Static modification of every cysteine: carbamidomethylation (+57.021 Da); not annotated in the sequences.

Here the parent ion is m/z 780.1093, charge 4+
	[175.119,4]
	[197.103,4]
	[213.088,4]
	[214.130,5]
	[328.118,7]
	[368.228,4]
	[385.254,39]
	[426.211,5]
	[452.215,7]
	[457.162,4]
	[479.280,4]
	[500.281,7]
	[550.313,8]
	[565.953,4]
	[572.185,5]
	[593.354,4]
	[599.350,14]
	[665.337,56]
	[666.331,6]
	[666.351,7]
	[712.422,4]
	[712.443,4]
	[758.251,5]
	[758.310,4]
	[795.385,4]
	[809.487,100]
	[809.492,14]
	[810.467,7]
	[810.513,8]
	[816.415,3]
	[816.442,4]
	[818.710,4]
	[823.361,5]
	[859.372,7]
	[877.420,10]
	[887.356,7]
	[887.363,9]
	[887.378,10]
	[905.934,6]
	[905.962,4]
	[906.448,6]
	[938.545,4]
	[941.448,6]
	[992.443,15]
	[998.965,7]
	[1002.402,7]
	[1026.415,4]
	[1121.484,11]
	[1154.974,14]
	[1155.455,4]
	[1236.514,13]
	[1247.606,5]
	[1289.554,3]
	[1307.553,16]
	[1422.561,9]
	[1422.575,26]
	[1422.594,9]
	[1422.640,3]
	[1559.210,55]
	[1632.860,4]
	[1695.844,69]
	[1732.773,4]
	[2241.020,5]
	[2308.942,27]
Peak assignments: 175.119 -> y1; 197.103 -> b2-NH3; 213.088 -> internal-DP; 214.130 -> b2; 328.118 -> internal-DPD; 368.228 -> y3-NH3; 385.254 -> y3; 426.211 -> internal-DPGR; 452.215 -> internal-PPAAD; 457.162 -> internal-PDDE; 479.280 -> b5; 500.281 -> y4; 550.313 -> b6; 565.953 -> y15+++; 572.185 -> internal-PDDED; 599.350 -> y5; 665.337 -> b7; 666.331 -> y18+++; 666.351 -> b7 M+1; 712.443 -> y6; 809.487 -> y7; 877.420 -> b9; 905.934 -> y16++; 906.448 -> y16++ M+1; 938.545 -> y8; 941.448 -> y17++; 992.443 -> b10; 998.965 -> y18++; 1026.415 -> b20++; 1121.484 -> b11; 1154.974 -> b22++; 1236.514 -> b12; 1289.554 -> b13-H2O; 1307.553 -> b13; 1422.575 -> b14; 1559.210 -> precursor++; 1695.844 -> y15; 1732.773 -> b17; 2241.020 -> y20; 2308.942 -> b22
Sequence: GRPPAADPDDEDADPGRDGM[+15.9949]QEPLVDPLR
P(correct): 99%
Modified residues: oxidation on M20
Elemental formula: C128H201N39O50S
Calculated monoisotopic mass: 3116.4105 Da
Mass error: -0.8 ppm
Bond coverage: 19 of 28
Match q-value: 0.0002
Observed mass: 3116.408 Da

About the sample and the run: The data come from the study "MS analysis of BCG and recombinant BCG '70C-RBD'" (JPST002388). For digestion, trypsin was used. The instrument used was TripleTOF 5600.